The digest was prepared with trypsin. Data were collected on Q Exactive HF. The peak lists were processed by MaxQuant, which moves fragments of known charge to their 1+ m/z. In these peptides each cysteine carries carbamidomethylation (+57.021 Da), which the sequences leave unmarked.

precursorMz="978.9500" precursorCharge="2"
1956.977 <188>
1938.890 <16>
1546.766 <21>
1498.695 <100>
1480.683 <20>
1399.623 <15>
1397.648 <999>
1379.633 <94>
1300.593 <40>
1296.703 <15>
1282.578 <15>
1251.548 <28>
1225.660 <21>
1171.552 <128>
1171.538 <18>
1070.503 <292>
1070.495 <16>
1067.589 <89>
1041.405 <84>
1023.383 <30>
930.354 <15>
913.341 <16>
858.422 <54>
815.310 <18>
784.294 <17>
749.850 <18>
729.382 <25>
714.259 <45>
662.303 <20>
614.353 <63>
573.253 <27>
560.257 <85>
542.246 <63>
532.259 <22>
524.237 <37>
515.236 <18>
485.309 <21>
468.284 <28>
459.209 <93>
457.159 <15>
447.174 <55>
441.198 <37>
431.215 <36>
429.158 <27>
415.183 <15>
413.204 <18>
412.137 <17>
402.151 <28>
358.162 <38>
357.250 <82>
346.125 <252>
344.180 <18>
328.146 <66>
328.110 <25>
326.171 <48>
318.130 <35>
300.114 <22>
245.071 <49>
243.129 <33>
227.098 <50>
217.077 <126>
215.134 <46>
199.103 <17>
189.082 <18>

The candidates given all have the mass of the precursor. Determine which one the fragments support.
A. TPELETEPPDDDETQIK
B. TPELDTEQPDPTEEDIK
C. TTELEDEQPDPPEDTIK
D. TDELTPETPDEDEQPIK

D, namely TDELTPETPDEDEQPIK. Per candidate, the matched b and y ions number 1 for A, 3 for B, 0 for C and 14 for D.

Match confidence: 0.99
Peak labels: 357.250 [y_3], 485.309 [y_4], 614.353 [y_5], 729.382 [y_6], 858.422 [y_7], 1070.503 [y_9], 1171.552 [y_10], 1300.593 [y_11], 1397.648 [y_12], 1498.695 [y_13], 749.850 [y_13(2+)], 346.125 [b_3], 459.209 [b_4], 560.257 [b_5], 468.284 [y_4-17], 1282.578 [y_11-18], 1379.633 [y_12-18], 1480.683 [y_13-18], 441.198 [b_4-18], 542.246 [b_5-18], 318.130 [a_3], 431.215 [a_4], 532.259 [a_5], 326.171 [int ELT-18], 344.180 [int ELT], 358.162 [int DEL], 457.159 [int PDED], 714.259 [int PDEDEQ]